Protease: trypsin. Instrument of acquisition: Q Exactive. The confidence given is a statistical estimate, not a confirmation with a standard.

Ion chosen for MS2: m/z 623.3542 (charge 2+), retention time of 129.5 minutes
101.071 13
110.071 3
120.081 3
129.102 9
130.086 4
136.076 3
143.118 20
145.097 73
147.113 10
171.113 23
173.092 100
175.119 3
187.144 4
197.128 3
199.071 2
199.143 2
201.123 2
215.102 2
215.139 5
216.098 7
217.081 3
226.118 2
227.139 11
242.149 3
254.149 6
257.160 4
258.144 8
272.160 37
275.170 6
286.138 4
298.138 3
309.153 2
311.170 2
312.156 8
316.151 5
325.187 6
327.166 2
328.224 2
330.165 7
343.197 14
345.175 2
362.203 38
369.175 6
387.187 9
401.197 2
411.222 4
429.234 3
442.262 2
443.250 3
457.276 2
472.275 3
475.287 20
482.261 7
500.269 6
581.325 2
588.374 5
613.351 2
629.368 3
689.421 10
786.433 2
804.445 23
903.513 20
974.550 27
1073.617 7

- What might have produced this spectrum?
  {"TAVAVDTIISQK": 0.99}

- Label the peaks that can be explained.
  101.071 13 imm. Q
110.071 3 ?
120.081 3 ?
129.102 9 y1-H2O
130.086 4 y1-NH3
136.076 3 ?
143.118 20 int(AV-CO)
145.097 73 a2
147.113 10 y1
171.113 23 int(AV)
173.092 100 b2
175.119 3 ?
187.144 4 int(TI-CO)
197.128 3 int(TI-H2O)
199.071 2 int(DT-H2O)
199.143 2 ?
201.123 2 int(IS)
215.102 2 int(VD)
215.139 5 int(TI)
216.098 7 int(SQ)
217.081 3 int(DT)
226.118 2 ?
227.139 11 ?
242.149 3 int(AVA)
254.149 6 b3-H2O
257.160 4 y2-H2O
258.144 8 y2-NH3
272.160 37 b3
275.170 6 y2
286.138 4 int(AVD)
298.138 3 int(VDT-H2O)
309.153 2 ?
311.170 2 ?
312.156 8 int(DTI-H2O)
316.151 5 int(VDT)
325.187 6 b4-H2O
327.166 2 ?
328.224 2 int(TII)
330.165 7 int(DTI)
343.197 14 b4
345.175 2 y3-NH3
362.203 38 y3
369.175 6 ?
387.187 9 int(AVDT)
401.197 2 ?
411.222 4 ?
429.234 3 int(VDTI)
442.262 2 b5
443.250 3 y8-H2O²⁺
457.276 2 y4-H2O
472.275 3 ?
475.287 20 y4
482.261 7 ?
500.269 6 ?
581.325 2 ?
588.374 5 y5
613.351 2 ?
629.368 3 ?
689.421 10 y6
786.433 2 y7-H2O
804.445 23 y7
903.513 20 y8
974.550 27 y9
1073.617 7 y10

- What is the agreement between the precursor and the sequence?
  Error -3.0 ppm vs. calculated m/z 623.3561.

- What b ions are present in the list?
  b2, b3, b4 and b5.

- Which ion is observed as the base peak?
  m/z 173.092 represents b2, namely the first 2 residues (TA), charge 1+.

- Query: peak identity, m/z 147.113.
  You are looking at y1 at m/z 147.113, which corresponds to the last residue (K), charge 1+.